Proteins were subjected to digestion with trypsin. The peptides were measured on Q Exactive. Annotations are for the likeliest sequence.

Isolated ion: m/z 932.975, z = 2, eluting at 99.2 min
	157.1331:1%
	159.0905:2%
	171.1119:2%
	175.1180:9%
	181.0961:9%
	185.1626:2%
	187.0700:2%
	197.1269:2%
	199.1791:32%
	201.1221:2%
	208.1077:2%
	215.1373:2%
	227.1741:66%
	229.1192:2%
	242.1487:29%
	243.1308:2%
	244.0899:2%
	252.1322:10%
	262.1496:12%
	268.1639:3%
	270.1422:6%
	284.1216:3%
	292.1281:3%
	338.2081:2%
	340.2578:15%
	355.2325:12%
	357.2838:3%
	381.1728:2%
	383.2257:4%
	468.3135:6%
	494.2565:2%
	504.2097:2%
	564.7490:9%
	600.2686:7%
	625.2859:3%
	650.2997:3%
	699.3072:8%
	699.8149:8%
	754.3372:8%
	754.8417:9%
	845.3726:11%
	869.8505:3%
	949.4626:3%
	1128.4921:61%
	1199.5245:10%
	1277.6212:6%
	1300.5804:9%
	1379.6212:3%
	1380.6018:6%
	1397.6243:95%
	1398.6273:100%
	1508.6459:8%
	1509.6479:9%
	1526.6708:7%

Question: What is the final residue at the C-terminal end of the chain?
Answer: Arginine (R).

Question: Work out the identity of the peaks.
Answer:
1398.63: y13 isotope
1397.62: y13
227.17: b2
1128.49: y10
199.18: a2
242.15: internal-IQ
340.26: b3
355.23: internal-LIQ
262.15: y2
845.37: y7
1199.52: y11
252.13: internal-PTA-H2O
564.75: y10++
1300.58: y12
175.12: y1
754.84: y14-H2O++ isotope
1509.65: y14-NH3 isotope
1508.65: y14-NH3
754.34: y14-H2O++
600.27: y11++
468.31: b4
270.14: internal-PTA
1380.60: y13-NH3
625.29: y5
284.12: internal-PGE
1379.62: y13-H2O
504.21: internal-PGEGY
244.09: internal-GEG
187.07: internal-GE

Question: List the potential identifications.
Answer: LLIQPTAPGEGYSFESR, 0.99

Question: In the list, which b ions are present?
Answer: b2, b3 and b4.